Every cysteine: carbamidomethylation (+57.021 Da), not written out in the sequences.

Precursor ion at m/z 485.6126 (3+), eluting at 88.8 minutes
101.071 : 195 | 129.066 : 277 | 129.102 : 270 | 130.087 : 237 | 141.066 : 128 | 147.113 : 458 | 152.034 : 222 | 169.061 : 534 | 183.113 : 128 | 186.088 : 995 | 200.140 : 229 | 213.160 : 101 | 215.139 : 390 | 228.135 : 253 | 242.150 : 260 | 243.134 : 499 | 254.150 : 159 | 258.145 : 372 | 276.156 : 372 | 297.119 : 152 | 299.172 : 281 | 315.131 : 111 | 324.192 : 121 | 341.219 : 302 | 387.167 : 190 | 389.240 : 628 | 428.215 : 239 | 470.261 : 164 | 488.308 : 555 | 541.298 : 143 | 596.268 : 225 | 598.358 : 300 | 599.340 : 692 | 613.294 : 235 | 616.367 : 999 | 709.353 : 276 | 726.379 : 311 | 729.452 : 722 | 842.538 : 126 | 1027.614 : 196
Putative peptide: GQLEANLLQVLEK (99%)
Mods: none | Molecular formula: C64H111N17O21 | Error: +1.3 ppm | Share of listed intensity explained: 90% | Protein: Keratin, type II cytoskeletal 80 (KRT80, Q6KB66) | Species: Homo sapiens | Order not shown by the fragments: G1-Q2, A5-N6
Matched peaks: 147.113 (y1), 276.156 (y2), 389.240 (y3), 488.308 (y4), 616.367 (y5), 729.452 (y6), 842.538 (y7), 1027.614 (y9), 186.088 (b2), 299.172 (b3), 428.215 (b4), 613.294 (b6), 726.379 (b7), 129.102 (y1-H2O), 130.087 (y1-NH3), 258.145 (y2-H2O), 598.358 (y5-H2O), 599.340 (y5-NH3), 169.061 (b2-NH3), 596.268 (b6-NH3), 709.353 (b7-NH3), 200.140 (NL-CO internal), 213.160 (VL internal), 215.139 (LE-CO internal), 228.135 (NL internal), 242.150 (QL internal), 243.134 (LE internal), 297.119 (EAN-H2O internal), 315.131 (EAN internal), 341.219 (NLL internal), 470.261 (QVLE internal), 101.071 (imm Q)

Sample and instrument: In terms of species, the sample is from Homo sapiens. Sample conditions: material: saliva; clinical group: healthy; fraction: 3. Peptides were produced with trypsin as the protease. Fragmentation = HCD.